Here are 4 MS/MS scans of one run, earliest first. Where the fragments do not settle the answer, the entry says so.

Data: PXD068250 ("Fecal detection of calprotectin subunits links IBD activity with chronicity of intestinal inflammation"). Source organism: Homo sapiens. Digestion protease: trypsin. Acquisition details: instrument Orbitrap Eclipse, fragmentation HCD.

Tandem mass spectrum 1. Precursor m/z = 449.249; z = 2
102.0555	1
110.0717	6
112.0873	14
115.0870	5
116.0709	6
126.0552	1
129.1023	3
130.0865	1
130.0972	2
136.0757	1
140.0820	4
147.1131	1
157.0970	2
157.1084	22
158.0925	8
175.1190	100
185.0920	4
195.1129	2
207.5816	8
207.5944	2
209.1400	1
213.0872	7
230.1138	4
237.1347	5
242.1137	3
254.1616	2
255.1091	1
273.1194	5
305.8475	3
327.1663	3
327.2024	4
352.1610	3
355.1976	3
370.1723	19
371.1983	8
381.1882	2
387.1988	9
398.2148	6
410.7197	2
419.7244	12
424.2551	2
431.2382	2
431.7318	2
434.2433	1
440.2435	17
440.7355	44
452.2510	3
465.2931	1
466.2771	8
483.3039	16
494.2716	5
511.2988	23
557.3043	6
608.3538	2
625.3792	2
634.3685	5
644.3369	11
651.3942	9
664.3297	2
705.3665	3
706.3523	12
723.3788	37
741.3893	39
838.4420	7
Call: RPSGIPDR
Match confidence: 0.99
Explained intensity: 79%
Assignments:
Imm-R-NH3 112.0873
internal-PS-CO 157.0970
y1-H2O 157.1084
y1-NH3 158.0925
y1 175.1190
internal-PS 185.0920
internal-PD 213.0872
b2-NH3 237.1347
internal-PSG 242.1137
b2 254.1616
y2-NH3 273.1194
internal-PSGI 355.1976
y3-NH3 370.1723
y7^2+ 371.1983
b4-NH3 381.1882
y3 387.1988
b4 398.2148
p-H2O^2+ 440.2435
p-NH3^2+ 440.7355
internal-PSGIP 452.2510
a5 483.3039
b5-NH3 494.2716
b5 511.2988
y5 557.3043
b6 608.3538
y6 644.3369
b7-H2O 705.3665
b7-NH3 706.3523
b7 723.3788
y7 741.3893

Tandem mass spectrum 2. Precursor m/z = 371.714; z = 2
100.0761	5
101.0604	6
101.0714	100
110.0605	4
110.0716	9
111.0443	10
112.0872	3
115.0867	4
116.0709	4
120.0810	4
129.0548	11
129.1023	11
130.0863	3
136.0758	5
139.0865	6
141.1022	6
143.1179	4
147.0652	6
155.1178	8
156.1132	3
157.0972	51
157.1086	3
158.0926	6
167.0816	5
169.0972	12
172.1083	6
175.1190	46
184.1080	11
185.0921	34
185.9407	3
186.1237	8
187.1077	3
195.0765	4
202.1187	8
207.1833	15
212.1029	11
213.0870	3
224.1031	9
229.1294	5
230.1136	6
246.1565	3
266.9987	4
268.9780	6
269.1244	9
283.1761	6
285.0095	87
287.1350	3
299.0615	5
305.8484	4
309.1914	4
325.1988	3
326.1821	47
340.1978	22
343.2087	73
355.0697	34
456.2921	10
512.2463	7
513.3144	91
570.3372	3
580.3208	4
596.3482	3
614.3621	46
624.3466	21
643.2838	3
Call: AQSIPAR
Match confidence: 0.35
Other contenders: TGAGPLAR, probability 0.15; TGAGLPAR, probability 0.15; something else, probability 0.35
Assignments for the first candidate:
Imm-Q 101.0714
Imm-R-NH3 112.0872
y1-H2O 157.1086
y1-NH3 158.0926
a2 172.1083
y1 175.1190
y2-NH3 229.1294
y2 246.1565
b3-H2O 269.1244
b3 287.1350
y3-H2O 325.1988
y3-NH3 326.1821
y3 343.2087
y4 456.2921

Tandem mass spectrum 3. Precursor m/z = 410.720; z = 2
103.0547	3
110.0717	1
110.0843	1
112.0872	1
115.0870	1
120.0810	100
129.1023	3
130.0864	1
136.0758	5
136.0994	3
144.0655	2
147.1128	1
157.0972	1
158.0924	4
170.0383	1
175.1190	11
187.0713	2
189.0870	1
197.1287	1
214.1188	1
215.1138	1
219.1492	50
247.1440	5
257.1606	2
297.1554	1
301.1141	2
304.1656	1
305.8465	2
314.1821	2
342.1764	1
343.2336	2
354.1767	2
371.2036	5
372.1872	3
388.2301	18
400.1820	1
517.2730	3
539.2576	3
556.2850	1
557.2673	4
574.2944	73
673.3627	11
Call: FVGEGGVR
Match confidence: 0.99
Explained intensity: 89% | From protein: Pancreatic secretory granule membrane major glycoprotein GP2 (GP2, P55259) | Location: 95-102
Assignments:
Imm-R-NH3 112.0872
Imm-F 120.0810
internal-VG-CO 129.1023
internal-VG 157.0972
y1-NH3 158.0924
y1 175.1190
internal-GE 187.0713
internal-GGV 214.1188
a2 219.1492
b2 247.1440
y2-NH3 257.1606
internal-GEGG 301.1141
b3 304.1656
y3-NH3 314.1821
y4-NH3 371.2036
y4 388.2301
y5 517.2730
y6-H2O 556.2850
y6-NH3 557.2673
y6 574.2944
y7 673.3627

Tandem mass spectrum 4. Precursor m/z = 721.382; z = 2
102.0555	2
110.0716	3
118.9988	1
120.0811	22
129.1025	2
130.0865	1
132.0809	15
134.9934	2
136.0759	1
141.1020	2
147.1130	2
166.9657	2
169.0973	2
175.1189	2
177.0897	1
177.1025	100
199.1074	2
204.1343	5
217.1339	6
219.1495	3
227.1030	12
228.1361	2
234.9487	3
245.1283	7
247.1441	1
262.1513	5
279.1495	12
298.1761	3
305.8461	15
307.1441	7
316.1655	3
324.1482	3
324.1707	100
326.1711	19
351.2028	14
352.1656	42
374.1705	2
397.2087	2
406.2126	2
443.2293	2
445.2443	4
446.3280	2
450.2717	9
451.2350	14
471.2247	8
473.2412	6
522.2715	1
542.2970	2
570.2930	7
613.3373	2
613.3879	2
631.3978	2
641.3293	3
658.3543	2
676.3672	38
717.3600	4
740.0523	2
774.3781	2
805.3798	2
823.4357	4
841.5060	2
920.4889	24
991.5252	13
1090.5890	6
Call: no confident match